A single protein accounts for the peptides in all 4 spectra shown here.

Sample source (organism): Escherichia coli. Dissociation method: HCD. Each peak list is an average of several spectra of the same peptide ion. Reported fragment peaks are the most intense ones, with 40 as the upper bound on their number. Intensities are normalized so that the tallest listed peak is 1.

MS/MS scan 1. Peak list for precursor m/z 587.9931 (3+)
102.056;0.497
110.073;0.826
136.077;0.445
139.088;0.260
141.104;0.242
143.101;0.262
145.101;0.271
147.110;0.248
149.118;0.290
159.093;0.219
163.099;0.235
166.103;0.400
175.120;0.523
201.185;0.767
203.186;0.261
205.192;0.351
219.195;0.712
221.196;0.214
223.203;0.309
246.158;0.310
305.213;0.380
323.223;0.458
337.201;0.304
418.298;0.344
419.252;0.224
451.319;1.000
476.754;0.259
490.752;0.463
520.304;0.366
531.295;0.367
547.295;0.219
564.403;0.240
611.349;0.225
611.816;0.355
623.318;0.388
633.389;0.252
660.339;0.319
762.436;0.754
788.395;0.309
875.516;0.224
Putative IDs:
  [iTRAQ8plex]-NTLEIVQEGVEAR (confidence 99%)
Interpreted peaks:
mz,ion
102.056,imm. E
175.120,y1
246.158,y2
305.213,cleaved tag
419.252,b1
520.304,b2
531.295,y5
633.389,b3
660.339,y6
762.436,b4
788.395,y7
875.516,b5

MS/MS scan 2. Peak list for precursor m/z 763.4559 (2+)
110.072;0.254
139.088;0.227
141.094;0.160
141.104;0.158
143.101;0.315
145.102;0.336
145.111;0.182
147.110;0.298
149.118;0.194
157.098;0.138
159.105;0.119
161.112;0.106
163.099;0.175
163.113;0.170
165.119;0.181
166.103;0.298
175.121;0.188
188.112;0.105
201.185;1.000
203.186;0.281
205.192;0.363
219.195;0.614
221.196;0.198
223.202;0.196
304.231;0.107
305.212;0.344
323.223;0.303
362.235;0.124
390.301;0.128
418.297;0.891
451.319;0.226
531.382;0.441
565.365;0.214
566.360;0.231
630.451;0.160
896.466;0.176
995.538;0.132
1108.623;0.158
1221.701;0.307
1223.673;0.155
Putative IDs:
  [iTRAQ8plex]-LIVSEDNK[iTRAQ8plex] (confidence 99%)
Interpreted peaks:
mz,ion
305.212,cleaved tag
390.301,a1
418.297,b1
451.319,y1
531.382,b2
565.365,y2
630.451,b3
896.466,y5
995.538,y6
1108.623,y7

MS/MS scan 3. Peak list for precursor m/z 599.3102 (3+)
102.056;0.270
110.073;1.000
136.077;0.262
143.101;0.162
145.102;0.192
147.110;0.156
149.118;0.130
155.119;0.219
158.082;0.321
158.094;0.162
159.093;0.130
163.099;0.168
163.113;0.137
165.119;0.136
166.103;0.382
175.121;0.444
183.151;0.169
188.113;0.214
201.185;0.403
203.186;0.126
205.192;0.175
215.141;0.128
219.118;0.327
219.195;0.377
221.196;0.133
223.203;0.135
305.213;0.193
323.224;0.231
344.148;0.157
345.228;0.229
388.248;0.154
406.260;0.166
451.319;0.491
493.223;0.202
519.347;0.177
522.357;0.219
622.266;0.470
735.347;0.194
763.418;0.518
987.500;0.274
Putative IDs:
  [iTRAQ8plex]-TIEDLNAIESC[Carbamidomethyl]AR (confidence 99%)
Interpreted peaks:
mz,ion
102.056,imm. E
158.094,y1-NH3
175.121,y1
305.213,cleaved tag
406.260,b1
493.223,y4
519.347,b2
622.266,y5
735.347,y6
763.418,b4

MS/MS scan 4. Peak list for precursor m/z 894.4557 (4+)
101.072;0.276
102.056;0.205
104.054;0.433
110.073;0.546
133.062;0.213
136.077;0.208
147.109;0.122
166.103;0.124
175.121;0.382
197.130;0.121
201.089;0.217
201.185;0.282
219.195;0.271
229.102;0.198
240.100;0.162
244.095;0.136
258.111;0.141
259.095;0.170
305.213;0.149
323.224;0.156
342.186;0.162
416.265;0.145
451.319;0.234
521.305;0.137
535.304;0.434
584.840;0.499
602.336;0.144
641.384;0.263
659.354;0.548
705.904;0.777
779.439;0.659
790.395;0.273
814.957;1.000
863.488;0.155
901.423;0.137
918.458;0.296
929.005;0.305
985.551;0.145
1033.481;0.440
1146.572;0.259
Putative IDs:
  [iTRAQ8plex]-NLGIETHVIEFAPMLMAEQLDQMGGEQLR (confidence 99%)
Interpreted peaks:
mz,ion
101.072,imm. Q
102.056,imm. E
104.054,imm. M
110.073,imm. H
175.121,y1
201.089,int(AE)
229.102,int(PM)
240.100,int(EQ-H2O)
244.095,int(DQ)
258.111,int(EQ)
305.213,cleaved tag
342.186,int(PML)
416.265,y3
535.304,b7++
584.840,b8++
602.336,y5
641.384,b9++
659.354,y6
705.904,b10++
779.439,b11++
790.395,y7
814.957,b12++
863.488,b13++
901.423,y8-NH3
918.458,y8
929.005,b14++
985.551,b15++
1033.481,y9
1146.572,y10

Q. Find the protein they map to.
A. Nitrite reductase (NADH) large subunit (nirB, P08201).

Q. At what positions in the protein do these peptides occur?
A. TIEDLNAIESCAR (131-143), NLGIETHVIEFAPMLMAEQLDQMGGEQLR (166-194), NTLEIVQEGVEAR (209-221), LIVSEDNK (359-366).

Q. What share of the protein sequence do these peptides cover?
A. Coverage = 63/847 residues = 7%.